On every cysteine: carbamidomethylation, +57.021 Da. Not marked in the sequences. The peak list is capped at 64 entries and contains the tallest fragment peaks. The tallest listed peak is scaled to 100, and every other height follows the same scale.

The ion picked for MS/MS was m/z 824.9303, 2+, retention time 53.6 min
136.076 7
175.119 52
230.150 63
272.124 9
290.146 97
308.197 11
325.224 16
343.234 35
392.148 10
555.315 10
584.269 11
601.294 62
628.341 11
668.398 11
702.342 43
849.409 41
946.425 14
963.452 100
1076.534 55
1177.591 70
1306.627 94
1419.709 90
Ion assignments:
y1: 175.119
b2: 230.150
y2: 290.146
b3-H2O: 325.224
b3: 343.234
b5-H2O: 555.315
y5-NH3: 584.269
y5: 601.294
b6-H2O: 668.398
y6: 702.342
y7: 849.409
y8-NH3: 946.425
y8: 963.452
y9: 1076.534
y10: 1177.591
y11: 1306.627
y12: 1419.709
Best hit: TKIETLNFTPVDDR
Estimated confidence: 99%
Precursor error: -0.5 ppm | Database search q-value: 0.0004 | Protein's organism: Mus musculus | Neutral mass: 1647.846 Da | Stretches of unproven order: T1-K2, P10-D12

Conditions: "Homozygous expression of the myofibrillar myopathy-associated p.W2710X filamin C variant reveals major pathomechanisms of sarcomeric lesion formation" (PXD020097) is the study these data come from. Sample organism: Mus musculus. The sample was digested using trypsin. Mass spectrometer used: Q Exactive.